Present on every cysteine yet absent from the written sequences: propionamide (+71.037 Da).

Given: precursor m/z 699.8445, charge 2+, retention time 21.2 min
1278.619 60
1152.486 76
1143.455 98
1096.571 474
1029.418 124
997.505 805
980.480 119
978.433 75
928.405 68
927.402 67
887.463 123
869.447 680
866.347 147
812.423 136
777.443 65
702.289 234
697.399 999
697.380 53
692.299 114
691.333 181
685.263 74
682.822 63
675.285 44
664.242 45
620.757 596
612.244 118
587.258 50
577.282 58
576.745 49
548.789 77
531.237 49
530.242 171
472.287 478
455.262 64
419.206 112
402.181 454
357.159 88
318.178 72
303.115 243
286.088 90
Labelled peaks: 472.287 = y4, 697.399 = y6 +PQ, 812.423 = y7 +D, 869.447 = y8 +G, 997.505 = y9 +Q, 1096.571 = y10 +V, 548.789 = y10++, 303.115 = b2 +CQ, 402.181 = b3 +V, 530.242 = b4 +Q, 587.258 = b5 +G, 702.289 = b6 +D, 927.402 = b8 +PQ, 455.262 = y4-NH3, 980.480 = y9-NH3, 286.088 = b2-NH3, 685.263 = b6-NH3, 691.333 = parent-NH3++, 928.405 = b8 isotope
Candidate sequences:
* CQVQGDPQPTVR	99%
Elemental formula: C57H95N19O20S
Monoisotopic mass: 1397.6721 Da
Share of listed intensity explained: 71%
Backbone bonds with an ion: 6 of 11
Neutral mass: 1397.674 Da

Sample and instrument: The sample derives from Homo sapiens. Conditions of this sample: material: cerebral cortex; clinical group: chronic traumatic encephalopathy; extract: sarkosyl-insoluble fraction. The enzyme used for digestion was trypsin. MS/MS acquired on timsTOF Pro.